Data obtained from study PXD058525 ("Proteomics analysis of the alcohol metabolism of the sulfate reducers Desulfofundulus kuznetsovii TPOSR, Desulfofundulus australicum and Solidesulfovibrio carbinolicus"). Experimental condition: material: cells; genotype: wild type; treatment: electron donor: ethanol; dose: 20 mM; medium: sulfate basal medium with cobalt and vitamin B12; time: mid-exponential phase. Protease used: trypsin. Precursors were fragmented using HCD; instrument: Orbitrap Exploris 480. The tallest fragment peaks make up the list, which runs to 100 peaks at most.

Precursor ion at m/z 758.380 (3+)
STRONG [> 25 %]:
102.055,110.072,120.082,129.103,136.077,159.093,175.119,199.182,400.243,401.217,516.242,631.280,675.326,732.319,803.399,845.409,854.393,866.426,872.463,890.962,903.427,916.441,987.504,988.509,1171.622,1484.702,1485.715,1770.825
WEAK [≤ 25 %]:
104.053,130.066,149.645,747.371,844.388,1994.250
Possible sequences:
1. ADLPLAAHPDAVWALTDDPER: 99%
Mods: none
Monoisotopic mass: 2272.1124 Da
Matched intensity: 51%
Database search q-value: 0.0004
Protein: Pyruvate formate lyase-activating protein (C3Y92_14165, A0A4P6HNS1)
Residues: 77-97
Residues whose order the peaks leave open: A1-L3, P4-H8, P9-V12, P19-E20
Assigned peaks:
- 102.06: Imm-E
- 110.07: Imm-H
- 159.09: Imm-W
- 175.12: y1
- 401.22: y3
- 516.24: y4
- 631.28: y5
- 732.32: y6
- 845.41: y7
- 916.44: y8
- 987.50: y18++
- 1171.62: b12
- 1484.70: y13
- 1485.72: y13 isotope